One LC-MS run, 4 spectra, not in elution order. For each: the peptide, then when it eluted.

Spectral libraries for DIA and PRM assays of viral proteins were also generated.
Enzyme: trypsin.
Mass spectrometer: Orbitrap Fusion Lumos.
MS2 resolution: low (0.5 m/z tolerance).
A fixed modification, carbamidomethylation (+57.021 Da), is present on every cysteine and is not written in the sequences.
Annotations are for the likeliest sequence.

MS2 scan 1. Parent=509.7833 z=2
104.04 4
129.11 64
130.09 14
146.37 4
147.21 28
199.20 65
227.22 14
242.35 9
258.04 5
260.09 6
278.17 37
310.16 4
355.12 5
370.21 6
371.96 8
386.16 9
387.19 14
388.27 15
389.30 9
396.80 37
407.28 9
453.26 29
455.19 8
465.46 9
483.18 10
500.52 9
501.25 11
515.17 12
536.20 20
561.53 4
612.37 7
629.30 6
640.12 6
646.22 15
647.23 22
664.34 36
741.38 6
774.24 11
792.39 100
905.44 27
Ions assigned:
mz,ion
147.21,y(1)
278.17,y(2)
407.28,y(3)
536.20,y(4)
664.34,y(5)
792.39,y(6)
396.80,y(6)(2+)
905.44,y(7)
453.26,y(7)(2+)
227.22,b(2)
242.35,b(4)(2+)
612.37,b(5)
741.38,b(6)
129.11,y(1)-H2O
646.22,y(5)-H2O
647.23,y(5)-NH3
199.20,a(2)
104.04,Imm-M
Hits:
1) LLKQEEMK (0.99)
Elution time: 3.7 minutes

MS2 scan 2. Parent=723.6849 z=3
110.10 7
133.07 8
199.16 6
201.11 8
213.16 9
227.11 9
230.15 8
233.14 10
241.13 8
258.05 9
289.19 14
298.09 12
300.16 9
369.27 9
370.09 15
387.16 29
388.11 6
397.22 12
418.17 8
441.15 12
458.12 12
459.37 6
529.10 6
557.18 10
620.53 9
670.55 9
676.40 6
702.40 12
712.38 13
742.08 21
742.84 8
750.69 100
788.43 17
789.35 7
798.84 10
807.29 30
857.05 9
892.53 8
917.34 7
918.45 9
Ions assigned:
mz,ion
289.19,y(2)
418.17,y(3)
788.43,y(6)
917.34,y(7)
459.37,y(7)(2+)
620.53,y(10)(2+)
750.69,y(12)(2+)
807.29,y(13)(2+)
670.55,y(17)(3+)
258.05,b(2)
387.16,b(3)
458.12,b(4)
557.18,b(5)
133.07,a(1)
230.15,a(2)
110.10,Imm-H
388.11,b(3) M+1
789.35,y(6) M+1
Hits:
1) CPEAVIPYANHELKEENR (0.99)
Elution time: 7.4 minutes

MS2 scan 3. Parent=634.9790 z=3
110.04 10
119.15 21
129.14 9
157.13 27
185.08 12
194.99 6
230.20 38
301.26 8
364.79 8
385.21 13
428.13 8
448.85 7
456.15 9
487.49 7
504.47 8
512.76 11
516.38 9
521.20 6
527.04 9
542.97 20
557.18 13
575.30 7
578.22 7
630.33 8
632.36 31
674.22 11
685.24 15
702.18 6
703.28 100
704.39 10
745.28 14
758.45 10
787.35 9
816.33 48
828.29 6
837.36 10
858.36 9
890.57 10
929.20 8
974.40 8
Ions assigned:
mz,ion
385.21,y(3)
632.36,y(5)
703.28,y(6)
816.33,y(7)
758.45,y(13)(2+)
837.36,y(15)(2+)
230.20,b(2)
301.26,b(3)
516.38,b(5)
974.40,b(9)
129.14,y(1)-H2O
110.04,Imm-H
704.39,y(6) M+1
Hits:
1) TQASKDDLDLIASCHTK (0.99)
Elution time: 6.6 minutes

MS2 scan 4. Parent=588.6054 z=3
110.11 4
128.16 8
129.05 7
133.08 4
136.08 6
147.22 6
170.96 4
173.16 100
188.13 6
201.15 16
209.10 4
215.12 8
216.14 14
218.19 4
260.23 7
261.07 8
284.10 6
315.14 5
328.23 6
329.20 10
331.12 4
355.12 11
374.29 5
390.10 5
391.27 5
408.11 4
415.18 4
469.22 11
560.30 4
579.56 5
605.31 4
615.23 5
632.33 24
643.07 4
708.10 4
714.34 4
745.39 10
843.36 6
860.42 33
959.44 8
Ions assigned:
mz,ion
147.22,y(1)
218.19,y(2)
355.12,y(3)
469.22,y(4)
632.33,y(5)
745.39,y(6)
860.42,y(7)
959.44,y(8)
560.30,y(9)(2+)
201.15,b(2)
315.14,b(3)
615.23,y(5)-NH3
843.36,y(7)-NH3
173.16,a(2)
110.11,Imm-H
136.08,Imm-Y
Hits:
1) SINTDNCVDIYNHAK (0.99)
Elution time: 6.6 minutes